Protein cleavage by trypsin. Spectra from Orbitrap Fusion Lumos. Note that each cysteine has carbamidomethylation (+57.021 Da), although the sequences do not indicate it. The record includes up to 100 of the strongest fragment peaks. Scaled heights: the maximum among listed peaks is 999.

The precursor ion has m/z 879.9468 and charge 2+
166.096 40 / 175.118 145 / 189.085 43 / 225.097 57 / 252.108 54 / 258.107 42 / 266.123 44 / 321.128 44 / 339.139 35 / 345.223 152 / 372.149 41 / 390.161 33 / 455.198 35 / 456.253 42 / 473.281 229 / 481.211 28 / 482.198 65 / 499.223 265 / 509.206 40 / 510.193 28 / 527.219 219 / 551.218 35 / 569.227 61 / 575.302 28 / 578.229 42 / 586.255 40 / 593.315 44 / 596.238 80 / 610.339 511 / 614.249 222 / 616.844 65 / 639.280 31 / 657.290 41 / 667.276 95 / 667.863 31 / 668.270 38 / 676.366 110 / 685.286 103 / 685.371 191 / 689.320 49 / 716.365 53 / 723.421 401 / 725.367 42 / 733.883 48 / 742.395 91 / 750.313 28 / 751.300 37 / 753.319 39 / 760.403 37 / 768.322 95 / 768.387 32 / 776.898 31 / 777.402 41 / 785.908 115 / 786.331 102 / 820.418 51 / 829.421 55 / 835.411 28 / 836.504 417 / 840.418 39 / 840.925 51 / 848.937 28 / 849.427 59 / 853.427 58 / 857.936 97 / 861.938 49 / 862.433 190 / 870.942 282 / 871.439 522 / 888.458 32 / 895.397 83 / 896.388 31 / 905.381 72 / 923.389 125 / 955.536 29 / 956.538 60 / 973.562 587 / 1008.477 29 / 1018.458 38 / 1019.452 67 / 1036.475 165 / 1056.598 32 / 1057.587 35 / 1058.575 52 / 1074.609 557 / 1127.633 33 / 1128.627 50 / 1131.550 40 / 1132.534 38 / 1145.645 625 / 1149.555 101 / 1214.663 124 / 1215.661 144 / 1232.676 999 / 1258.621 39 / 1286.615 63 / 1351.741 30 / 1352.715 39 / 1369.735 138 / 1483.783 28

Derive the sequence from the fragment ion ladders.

From precursor m/z 879.9468 and charge 2+, the neutral mass comes to 1757.879 Da.

We read the y series from the C-terminus, starting from water plus a proton (19.018):
y1 175.118: +156.100 = R
y3 345.223: +170.105 = possibly A + V, or G + L/I (order not shown)
y4 473.281: +128.058 = Q
y5 610.339: +137.058 = H
y6 723.421: +113.082 = L/I
y7 836.504: +113.083 = L/I
y8 973.562: +137.058 = H
y9 1074.609: +101.047 = T
y10 1145.645: +71.036 = A
y11 1232.676: +87.031 = S
y12 1369.735: +137.059 = H
y13 1483.783: +114.048 = N
What is left from the last y ion to MH+: 275.10 = possibly M(+15.99) + Q (order not shown)

From the N-terminus, the b series, with one proton (1.007) as its origin:
b2 189.085: +188.078 = possibly G + M, or S + T (order not shown)
b4 390.161: +201.076 = possibly N + S (order not shown)
b5 527.219: +137.058 = H
b6 614.249: +87.030 = S
b7 685.286: +71.037 = A
b8 786.331: +101.045 = T
b9 923.389: +137.058 = H
b10 1036.475: +113.086 = L/I
b11 1149.555: +113.080 = L/I
b12 1286.615: +137.060 = H

From b 189.085, y 1483.783 and the neutral mass: 87.03 = S

That gives [188.078]SNHSATHLLHQ[170.105]R; these steps do not settle the rest. I and L are not distinguished.

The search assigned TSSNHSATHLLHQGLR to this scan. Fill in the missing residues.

- TS: calculated 188.080, observed 188.078
- GL: calculated 170.106, observed 170.105
Total: 1757.892 Da calculated, 1757.879 Da from the precursor.

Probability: 99%
Annotation: 175.118 -> y1 | 345.223 -> y3 | 473.281 -> y4 | 610.339 -> y5 | 723.421 -> y6 | 836.504 -> y7 | 973.562 -> y8 | 1074.609 -> y9 | 1145.645 -> y10 | 1232.676 -> y11 | 616.844 -> y11++ | 1369.735 -> y12 | 685.371 -> y12++ | 1483.783 -> y13 | 742.395 -> y13++ | 785.908 -> y14++ | 829.421 -> y15++ | 189.085 -> b2 | 390.161 -> b4 | 527.219 -> b5 | 614.249 -> b6 | 685.286 -> b7 | 786.331 -> b8 | 923.389 -> b9 | 1036.475 -> b10 | 1149.555 -> b11 | 1286.615 -> b12 | 456.253 -> y4-NH3 | 593.315 -> y5-NH3 | 956.538 -> y8-NH3 | 1056.598 -> y9-H2O | 1057.587 -> y9-NH3 | 1127.633 -> y10-H2O | 1128.627 -> y10-NH3 | 1214.663 -> y11-H2O | 1215.661 -> y11-NH3 | 1352.715 -> y12-NH3 | 676.366 -> y12-H2O++ | 733.883 -> y13-NH3++ | 776.898 -> y14-H2O++ | 777.402 -> y14-NH3++ | 820.418 -> y15-H2O++ | 258.107 -> b3-H2O | 372.149 -> b4-H2O | 509.206 -> b5-H2O | 510.193 -> b5-NH3 | 596.238 -> b6-H2O | 667.276 -> b7-H2O | 768.322 -> b8-H2O | 905.381 -> b9-H2O | 1018.458 -> b10-H2O | 1019.452 -> b10-NH3 | 1131.550 -> b11-H2O | 1132.534 -> b11-NH3 | 499.223 -> a5 | 586.255 -> a6 | 657.290 -> a7 | 895.397 -> a9 | 1008.477 -> a10 | 1258.621 -> a12 | 870.942 -> precursor-H2O++ | 871.439 -> precursor-NH3++ | 225.097 -> internal HS | 252.108 -> internal NH | 266.123 -> internal HQ | 321.128 -> internal SNH-H2O | 339.139 -> internal SNH